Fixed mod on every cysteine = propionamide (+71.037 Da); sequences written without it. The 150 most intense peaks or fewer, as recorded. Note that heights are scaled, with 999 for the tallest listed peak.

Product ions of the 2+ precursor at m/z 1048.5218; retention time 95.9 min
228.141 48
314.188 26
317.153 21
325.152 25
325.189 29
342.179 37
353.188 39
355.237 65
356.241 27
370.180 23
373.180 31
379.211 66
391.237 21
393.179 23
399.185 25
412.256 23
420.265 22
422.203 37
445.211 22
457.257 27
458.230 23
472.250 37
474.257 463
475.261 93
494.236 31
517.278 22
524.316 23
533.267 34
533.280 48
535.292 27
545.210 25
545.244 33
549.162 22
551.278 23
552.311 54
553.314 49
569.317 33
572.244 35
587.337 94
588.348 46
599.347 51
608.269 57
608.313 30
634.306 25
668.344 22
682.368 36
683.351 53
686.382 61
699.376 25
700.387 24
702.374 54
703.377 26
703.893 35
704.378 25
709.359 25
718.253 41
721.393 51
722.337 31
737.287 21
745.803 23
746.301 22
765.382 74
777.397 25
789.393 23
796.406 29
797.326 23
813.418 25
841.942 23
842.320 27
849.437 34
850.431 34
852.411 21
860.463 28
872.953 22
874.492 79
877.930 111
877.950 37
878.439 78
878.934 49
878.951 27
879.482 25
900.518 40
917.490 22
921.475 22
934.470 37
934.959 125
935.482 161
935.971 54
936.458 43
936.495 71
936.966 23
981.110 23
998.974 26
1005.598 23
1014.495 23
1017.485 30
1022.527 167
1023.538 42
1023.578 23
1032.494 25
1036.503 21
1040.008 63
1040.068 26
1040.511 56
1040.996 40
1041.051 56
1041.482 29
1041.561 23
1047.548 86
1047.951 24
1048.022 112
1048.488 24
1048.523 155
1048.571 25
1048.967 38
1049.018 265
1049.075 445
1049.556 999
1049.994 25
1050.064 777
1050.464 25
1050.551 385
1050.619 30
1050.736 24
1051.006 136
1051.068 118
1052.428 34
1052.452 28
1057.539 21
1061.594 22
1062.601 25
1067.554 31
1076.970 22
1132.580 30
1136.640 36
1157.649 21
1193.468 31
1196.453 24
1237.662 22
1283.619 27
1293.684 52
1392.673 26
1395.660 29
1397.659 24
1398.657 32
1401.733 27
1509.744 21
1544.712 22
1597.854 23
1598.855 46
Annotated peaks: 474.257: y_4, 1049.018: p 2+ M+1, 1048.523: p 2+, 934.959: y_16 2+, 877.930: y_15 2+, 587.337: y_5, 475.261: y_4 M+1, 878.439: y_15 2+ M+1, 1040.008: p-NH3 2+, 1040.511: p-NH3 2+ M+1, 552.311: b_5, 702.374: y_6, 878.934: y_15 2+ M+2, 342.179: b_3, 422.203: b_4-NH3, 682.368: b_6-NH3, 849.437: y_7, 1398.657: y_12 M+1, 1067.554: y_9, 325.189: int(LNP), 796.406: b_7-NH3, 1283.619: y_11, 535.292: b_5-NH3, 703.377: y_6 M+1, 314.188: a_3, 813.418: b_7, 699.376: b_6, 325.152: b_3-NH3, 1397.659: y_12, 524.316: a_5, 1544.712: y_13
Best hit: NLNPIFNESFAFDIPTEK (99%)
Theoretical neutral mass: 2095.0262 Da; Error: +1.3 ppm; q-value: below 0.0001; Protein's organism: Homo sapiens; Measured neutral mass: 2095.029 Da; Order not fixed by the main ion series: N1-L2, P4-I5, E8-S9, F10-A11, P15-K18

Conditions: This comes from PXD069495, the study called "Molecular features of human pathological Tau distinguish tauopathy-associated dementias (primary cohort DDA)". The sample was obtained from Homo sapiens. Recorded for this sample: material: cerebral cortex; clinical group: Alzheimer disease; extract: sarkosyl-insoluble fraction. Protease used: trypsin. Tandem mass spectra were obtained on timsTOF Pro.